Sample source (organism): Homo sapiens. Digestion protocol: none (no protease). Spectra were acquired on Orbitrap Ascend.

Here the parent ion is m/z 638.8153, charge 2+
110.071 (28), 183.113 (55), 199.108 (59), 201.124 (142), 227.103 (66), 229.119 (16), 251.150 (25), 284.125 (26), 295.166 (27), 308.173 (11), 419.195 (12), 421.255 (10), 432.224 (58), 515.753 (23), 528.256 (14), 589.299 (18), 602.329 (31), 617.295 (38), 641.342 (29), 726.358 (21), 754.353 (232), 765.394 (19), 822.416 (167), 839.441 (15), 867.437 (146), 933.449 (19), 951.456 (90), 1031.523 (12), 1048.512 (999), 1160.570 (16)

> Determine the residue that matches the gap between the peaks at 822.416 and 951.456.
Spacing 129.040 -> glutamate (E), residue mass 129.043.

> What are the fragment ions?
- 110.071: imm. H
- 199.108: internal PE-CO
- 201.124: a_2
- 227.103: internal PE
- 229.119: b_2
- 251.150: internal IH
- 284.125: internal PEG
- 295.166: y_2
- 308.173: internal GIH
- 421.255: internal GIHL
- 432.224: y_3
- 515.753: y_9-H2O++
- 602.329: y_5
- 617.295: internal PEGYGI
- 765.394: y_6
- 822.416: y_7
- 933.449: y_8-H2O
- 951.456: y_8
- 1048.512: y_9

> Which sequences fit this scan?
- EVPEGYGIHLY | 99%